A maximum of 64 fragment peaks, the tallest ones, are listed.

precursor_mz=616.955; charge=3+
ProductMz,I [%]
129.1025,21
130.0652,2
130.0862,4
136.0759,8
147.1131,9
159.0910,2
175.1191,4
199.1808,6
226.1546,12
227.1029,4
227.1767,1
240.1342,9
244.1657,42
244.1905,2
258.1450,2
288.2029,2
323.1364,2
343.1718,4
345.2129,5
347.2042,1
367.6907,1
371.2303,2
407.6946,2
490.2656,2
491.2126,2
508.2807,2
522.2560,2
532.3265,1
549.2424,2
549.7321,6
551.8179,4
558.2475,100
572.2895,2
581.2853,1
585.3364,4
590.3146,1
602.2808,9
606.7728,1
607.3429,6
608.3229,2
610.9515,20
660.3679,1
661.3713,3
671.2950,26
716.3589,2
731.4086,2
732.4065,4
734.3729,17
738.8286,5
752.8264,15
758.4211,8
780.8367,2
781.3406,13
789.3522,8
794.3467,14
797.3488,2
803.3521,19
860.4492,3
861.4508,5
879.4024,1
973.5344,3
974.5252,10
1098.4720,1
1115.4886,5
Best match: RNREEEWDPEYTPK - 99%
PTMs: none; Theoretical neutral mass: 1847.8438 Da; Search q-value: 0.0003; Protein match: Thyroid hormone receptor-associated protein 3 (THRAP3, Q9Y2W1); Residues: 863-876; Organism: Homo sapiens
Marked peaks:
129.1025 → y1-H2O
130.0862 → y1-NH3
136.0759 → immonium Y
147.1131 → y1
159.0910 → immonium W
226.1546 → y2-H2O
227.1029 → int. PE
244.1657 → y2
343.1718 → b5^2
345.2129 → y3
367.6907 → y6^2
407.6946 → b6^2
490.2656 → y4-H2O
491.2126 → int. PEYT
508.2807 → y4
549.2424 → b8-H2O^2
549.7321 → b8-NH3^2
558.2475 → b8^2
606.7728 → b9^2
610.9515 → precursor-H2O^3
671.2950 → b10^2
716.3589 → y6-H2O
734.3729 → y6
752.8264 → b11^2
781.3406 → y12-NH3^2
794.3467 → b12-H2O^2
797.3488 → b6-NH3
803.3521 → b12^2
1115.4886 → b8

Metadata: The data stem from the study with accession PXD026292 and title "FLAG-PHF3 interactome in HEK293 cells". The sample was obtained from Homo sapiens. Sample conditions: strain: HEK293T; material: cells (anti-FLAG immunoprecipitate); treatment: empty vector control; time: 48 h after transfection; extract: glycine eluate, trypsin digest. The sample was digested using trypsin. Setup: Q Exactive, HCD.